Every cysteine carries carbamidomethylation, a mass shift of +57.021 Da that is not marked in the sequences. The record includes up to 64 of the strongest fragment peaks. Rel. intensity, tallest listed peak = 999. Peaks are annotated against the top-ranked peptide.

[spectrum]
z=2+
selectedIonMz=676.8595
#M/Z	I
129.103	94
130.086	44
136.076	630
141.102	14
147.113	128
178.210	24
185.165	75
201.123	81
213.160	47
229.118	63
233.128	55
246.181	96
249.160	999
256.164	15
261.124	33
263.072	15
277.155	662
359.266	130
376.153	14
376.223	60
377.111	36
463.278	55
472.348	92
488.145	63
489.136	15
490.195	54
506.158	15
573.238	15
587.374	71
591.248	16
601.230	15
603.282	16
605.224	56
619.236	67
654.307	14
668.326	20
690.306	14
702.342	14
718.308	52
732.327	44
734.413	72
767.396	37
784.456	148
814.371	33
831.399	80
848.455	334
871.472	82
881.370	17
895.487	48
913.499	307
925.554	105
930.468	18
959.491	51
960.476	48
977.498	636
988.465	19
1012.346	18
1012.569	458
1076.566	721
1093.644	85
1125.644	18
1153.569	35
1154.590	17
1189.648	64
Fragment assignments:
y1: 147.11
y2: 246.18
y3: 359.27
y4: 472.35
y5: 587.37
y6: 734.41
y7: 848.46
y8: 977.50
y9: 1076.57
y10: 1189.65
b2: 277.16
b3: 376.22
b7: 881.37
y1-H2O: 129.10
y1-NH3: 130.09
y7-CH4SO: 784.46
y8-CH4SO: 913.50
y8-H2O: 959.49
y8-NH3: 960.48
y9-CH4SO: 1012.57
b6-CH4SO: 702.34
a2: 249.16
int. LV-CO: 185.17
int. VE-CO: 201.12
int. LV: 213.16
int. VE: 229.12
int. M[Oxidation]D: 263.07
int. M[Oxidation]DI: 376.15
int. NM[Oxidation]D: 377.11
int. VENM[Oxidation]: 490.20
int. ENM[Oxidation]D: 506.16
Imm-Y: 136.08
Sequences that fit:
1) YLVENM[Oxidation]DILVK (prob. 99%)
Modified residues: oxidation on M6 | Molecular formula: C61H101N13O19S | Precursor mass error: -1.0 ppm | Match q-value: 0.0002 | Observed mass: 1351.704 Da

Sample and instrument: The study's record names Spodoptera frugiperda and Trichoplusia ni. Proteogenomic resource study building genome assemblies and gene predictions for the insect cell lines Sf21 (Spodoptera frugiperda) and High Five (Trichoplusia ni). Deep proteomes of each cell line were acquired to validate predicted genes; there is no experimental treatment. Sample conditions: strain: High Five; material: cells; extract: tryptic peptides, high pH reversed-phase prefractionated; method: MaxQuant Andromeda peak list, HCD FTMS. Proteolysis was carried out with trypsin. Fragment peaks have been charge-reduced to 1+ wherever their charge could be determined.